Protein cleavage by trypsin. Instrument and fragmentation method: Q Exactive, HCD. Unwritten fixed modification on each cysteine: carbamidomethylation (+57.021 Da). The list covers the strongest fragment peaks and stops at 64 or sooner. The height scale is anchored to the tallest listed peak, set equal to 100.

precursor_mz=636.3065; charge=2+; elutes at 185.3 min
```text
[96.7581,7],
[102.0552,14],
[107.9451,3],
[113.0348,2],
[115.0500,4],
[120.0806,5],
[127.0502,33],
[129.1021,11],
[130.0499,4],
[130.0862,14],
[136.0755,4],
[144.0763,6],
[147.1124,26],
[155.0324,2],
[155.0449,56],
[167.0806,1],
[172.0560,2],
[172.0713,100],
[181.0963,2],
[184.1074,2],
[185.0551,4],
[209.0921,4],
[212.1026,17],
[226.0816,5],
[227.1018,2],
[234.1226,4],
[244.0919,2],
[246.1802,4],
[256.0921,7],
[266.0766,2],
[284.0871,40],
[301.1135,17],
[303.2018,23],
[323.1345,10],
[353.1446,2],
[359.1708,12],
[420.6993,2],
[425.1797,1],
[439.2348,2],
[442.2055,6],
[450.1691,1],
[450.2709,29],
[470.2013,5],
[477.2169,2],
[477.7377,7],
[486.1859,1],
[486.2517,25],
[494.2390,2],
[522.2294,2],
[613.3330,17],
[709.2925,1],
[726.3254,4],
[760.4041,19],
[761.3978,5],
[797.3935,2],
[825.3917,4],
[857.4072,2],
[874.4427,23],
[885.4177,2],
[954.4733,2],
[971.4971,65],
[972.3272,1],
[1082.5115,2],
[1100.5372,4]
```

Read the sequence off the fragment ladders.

Precursor m/z = 636.3065, charge = 2+, neutral mass = 1270.598 Da.

In the y series, reading runs from the C-terminus and begins at water plus a proton (19.018):
y1 147.1124: +128.0946 = K
y2 246.1802: +99.0678 = V
y3 303.2018: +57.0216 = G
y4 450.2709: +147.0691 = F
y5 613.3330: +163.0621 = Y
y6 760.4041: +147.0711 = F
y7 874.4427: +114.0386 = N
y8 971.4971: +97.0544 = P
y9 1100.5372: +129.0401 = E
Beyond the last y ion, up to the whole peptide (MH+): 171.07 = possibly G + N

b series, read from the N-terminus, starting from a proton (1.007):
b2 172.0713: +171.0640 = possibly G + N
b3 301.1135: +129.0422 = E

Combined: <gap 171.0640>EPNFYFGVK. These steps give only the mass of each gap.

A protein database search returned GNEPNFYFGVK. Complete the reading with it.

The gap of 171.0640 is GN, calculated 171.064.
Peptide mass: 1270.598 Da (calculated).

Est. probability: 99%
Assignments: 147.11 y1, 246.18 y2, 303.20 y3, 450.27 y4, 613.33 y5, 760.40 y6, 874.44 y7, 971.50 y8, 486.25 y8^2, 1100.54 y9, 172.07 b2, 301.11 b3, 129.10 y1-H2O, 130.09 y1-NH3, 954.47 y8-NH3, 477.74 y8-NH3^2, 155.04 b2-NH3, 284.09 b3-NH3, 144.08 a2, 184.11 PN-CO internal, 209.09 EP-H2O internal, 212.10 PN internal, 226.08 NE-H2O internal, 227.10 EP internal, 244.09 NE internal, 359.17 PNF internal, 425.18 NFY internal, 522.23 PNFY internal, 726.33 PNFYFG internal, 102.06 E immonium, 120.08 F immonium, 136.08 Y immonium